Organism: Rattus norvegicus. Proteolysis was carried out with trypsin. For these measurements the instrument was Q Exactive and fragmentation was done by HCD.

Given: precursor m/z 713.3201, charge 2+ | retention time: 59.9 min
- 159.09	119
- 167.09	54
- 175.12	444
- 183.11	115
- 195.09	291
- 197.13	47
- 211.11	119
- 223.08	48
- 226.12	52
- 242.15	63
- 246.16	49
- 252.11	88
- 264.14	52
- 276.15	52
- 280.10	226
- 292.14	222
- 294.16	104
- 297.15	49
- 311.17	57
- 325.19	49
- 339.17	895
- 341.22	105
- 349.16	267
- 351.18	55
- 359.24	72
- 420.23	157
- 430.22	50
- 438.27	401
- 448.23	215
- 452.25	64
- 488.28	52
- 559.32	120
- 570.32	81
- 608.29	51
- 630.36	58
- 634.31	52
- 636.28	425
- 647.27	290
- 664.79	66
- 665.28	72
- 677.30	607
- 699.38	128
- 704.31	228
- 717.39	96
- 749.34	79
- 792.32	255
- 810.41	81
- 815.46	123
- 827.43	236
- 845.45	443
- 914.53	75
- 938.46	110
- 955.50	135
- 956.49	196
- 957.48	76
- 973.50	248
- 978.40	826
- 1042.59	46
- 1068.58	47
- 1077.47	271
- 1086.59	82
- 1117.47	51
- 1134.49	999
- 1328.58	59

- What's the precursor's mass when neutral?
  Take the m/z, subtract 1.00728, multiply what remains by 2, and you get 1424.626 Da.

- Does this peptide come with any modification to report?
  No.

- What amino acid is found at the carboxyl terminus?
  R (arginine).

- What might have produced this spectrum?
  PGHGVWDSNWDR (99%)

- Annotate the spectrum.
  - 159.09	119 [immonium W]
- 167.09	54 [GH-CO internal]
- 175.12	444 [y1]
- 183.11	115 [unassigned]
- 195.09	291 [GH internal]
- 197.13	47 [unassigned]
- 211.11	119 [unassigned]
- 223.08	48 [unassigned]
- 226.12	52 [unassigned]
- 242.15	63 [unassigned]
- 246.16	49 [unassigned]
- 252.11	88 [GHG internal]
- 264.14	52 [a3]
- 276.15	52 [unassigned]
- 280.10	226 [unassigned]
- 292.14	222 [b3]
- 294.16	104 [HGV internal]
- 297.15	49 [unassigned]
- 311.17	57 [unassigned]
- 325.19	49 [unassigned]
- 339.17	895 [unassigned]
- 341.22	105 [unassigned]
- 349.16	267 [b4]
- 351.18	55 [GHGV internal]
- 359.24	72 [unassigned]
- 420.23	157 [a5]
- 430.22	50 [b5-H2O]
- 438.27	401 [unassigned]
- 448.23	215 [b5]
- 452.25	64 [unassigned]
- 488.28	52 [unassigned]
- 559.32	120 [unassigned]
- 570.32	81 [unassigned]
- 608.29	51 [unassigned]
- 630.36	58 [unassigned]
- 634.31	52 [b6]
- 636.28	425 [y10^2+]
- 647.27	290 [unassigned]
- 664.79	66 [y11^2+]
- 665.28	72 [unassigned]
- 677.30	607 [y5]
- 699.38	128 [unassigned]
- 704.31	228 [parent-H2O^2+]
- 717.39	96 [unassigned]
- 749.34	79 [b7]
- 792.32	255 [y6]
- 810.41	81 [unassigned]
- 815.46	123 [unassigned]
- 827.43	236 [unassigned]
- 845.45	443 [unassigned]
- 914.53	75 [unassigned]
- 938.46	110 [unassigned]
- 955.50	135 [unassigned]
- 956.49	196 [unassigned]
- 957.48	76 [unassigned]
- 973.50	248 [unassigned]
- 978.40	826 [y7]
- 1042.59	46 [unassigned]
- 1068.58	47 [unassigned]
- 1077.47	271 [y8]
- 1086.59	82 [unassigned]
- 1117.47	51 [y9-NH3]
- 1134.49	999 [y9]
- 1328.58	59 [y11]

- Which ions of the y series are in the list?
  y1, y5, y6, y7, y8, y9, y10 and y11.

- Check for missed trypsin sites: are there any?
  None present.

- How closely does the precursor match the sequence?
  With a calculated m/z of 713.3184, the error comes to +2.4 ppm.